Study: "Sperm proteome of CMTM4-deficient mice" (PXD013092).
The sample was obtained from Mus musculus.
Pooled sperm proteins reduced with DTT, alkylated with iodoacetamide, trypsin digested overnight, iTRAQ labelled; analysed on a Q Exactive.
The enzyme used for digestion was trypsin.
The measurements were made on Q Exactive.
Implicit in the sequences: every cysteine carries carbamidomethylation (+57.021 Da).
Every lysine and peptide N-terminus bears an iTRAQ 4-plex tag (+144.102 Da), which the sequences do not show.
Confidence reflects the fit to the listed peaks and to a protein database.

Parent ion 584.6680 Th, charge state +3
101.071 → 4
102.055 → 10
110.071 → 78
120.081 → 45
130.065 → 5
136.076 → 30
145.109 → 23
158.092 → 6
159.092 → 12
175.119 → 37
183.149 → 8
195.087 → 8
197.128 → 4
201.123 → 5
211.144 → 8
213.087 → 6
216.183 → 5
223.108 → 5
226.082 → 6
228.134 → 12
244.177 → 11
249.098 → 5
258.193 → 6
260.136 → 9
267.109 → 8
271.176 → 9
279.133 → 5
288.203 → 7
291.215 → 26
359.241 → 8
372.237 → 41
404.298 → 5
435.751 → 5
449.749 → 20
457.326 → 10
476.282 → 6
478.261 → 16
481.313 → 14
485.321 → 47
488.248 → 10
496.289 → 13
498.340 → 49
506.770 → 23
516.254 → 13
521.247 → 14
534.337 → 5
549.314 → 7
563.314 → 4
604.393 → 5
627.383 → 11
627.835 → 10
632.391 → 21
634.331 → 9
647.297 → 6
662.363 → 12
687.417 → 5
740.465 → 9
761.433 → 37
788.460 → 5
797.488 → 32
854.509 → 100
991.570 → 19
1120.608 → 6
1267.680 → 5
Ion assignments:
- 175.119: y1
- 288.203: y2
- 498.340: y4
- 627.383: y5
- 740.465: y6
- 797.488: y7
- 854.509: y8
- 991.570: y9
- 496.289: y9²⁺
- 1120.608: y10
- 1267.680: y11
- 244.177: b1
- 372.237: b2
- 485.321: b3
- 632.391: b4
- 761.433: b5
- 449.749: b6²⁺
- 478.261: b7²⁺
- 506.770: b8²⁺
- 563.314: b9²⁺
- 627.835: b10²⁺
- 158.092: y1-NH3
- 271.176: y2-NH3
- 481.313: y4-NH3
- 216.183: a1
- 457.326: a3
- 604.393: a4
- 183.149: internal PL-CO
- 195.087: internal HG
- 211.144: internal PL
- 228.134: internal GGL
- 249.098: internal EH-H2O
- 267.109: internal EH
- 101.071: immonium Q
- 102.055: immonium E
- 110.071: immonium H
- 120.081: immonium F
- 145.109: tag ion
Sequence: VQIFEHGGLEPLIR
ID confidence: 0.99
Molecular formula: C78[13C]3H130N21[15N]O21 | Calculated mass: 1750.9852 Da | Mass error: -1.7 ppm | Bond coverage: 12 of 13 | Protein match: Armadillo repeat-containing protein 3 (Armc3, A2AU72) | Protein positions: 144-157 | Organism: Mus musculus | Neutral mass: 1750.982 Da | Order not fixed by the main ion series: P11-L12